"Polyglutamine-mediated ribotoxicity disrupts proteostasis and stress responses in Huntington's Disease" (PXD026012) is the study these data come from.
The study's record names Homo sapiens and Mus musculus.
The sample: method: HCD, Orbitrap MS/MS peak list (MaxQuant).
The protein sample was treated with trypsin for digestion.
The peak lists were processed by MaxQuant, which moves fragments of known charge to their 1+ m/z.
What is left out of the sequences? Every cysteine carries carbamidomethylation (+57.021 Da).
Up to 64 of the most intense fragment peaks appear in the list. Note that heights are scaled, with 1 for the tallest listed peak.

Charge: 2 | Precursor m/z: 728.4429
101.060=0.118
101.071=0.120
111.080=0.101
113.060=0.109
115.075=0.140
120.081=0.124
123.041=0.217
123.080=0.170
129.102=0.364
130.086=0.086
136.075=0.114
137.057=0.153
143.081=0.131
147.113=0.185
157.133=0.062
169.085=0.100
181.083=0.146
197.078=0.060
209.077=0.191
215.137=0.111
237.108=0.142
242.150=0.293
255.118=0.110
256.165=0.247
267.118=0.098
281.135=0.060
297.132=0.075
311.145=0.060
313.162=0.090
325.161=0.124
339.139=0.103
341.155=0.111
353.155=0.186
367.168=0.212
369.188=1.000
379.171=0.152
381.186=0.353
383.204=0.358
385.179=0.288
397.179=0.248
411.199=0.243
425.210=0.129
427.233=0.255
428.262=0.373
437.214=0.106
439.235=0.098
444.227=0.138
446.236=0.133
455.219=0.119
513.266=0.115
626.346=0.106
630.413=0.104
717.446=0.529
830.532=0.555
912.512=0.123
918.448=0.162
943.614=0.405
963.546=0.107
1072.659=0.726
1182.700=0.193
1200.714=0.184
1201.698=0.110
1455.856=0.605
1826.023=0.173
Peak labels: y1 (147.113); y5 (630.413); y6 (717.446); y7 (830.532); y8 (943.614); y9 (1072.659); y10 (1200.714); b2 (143.081); b3 (256.165); b5 (513.266); b6 (626.346); y1-H2O (129.102); y1-NH3 (130.086); y10-H2O (1182.700); immonium Q (101.071)
Candidate sequences:
- AALQELLSK[Lactyl]GLIK [0.75]
Measured neutral mass: 1454.871 Da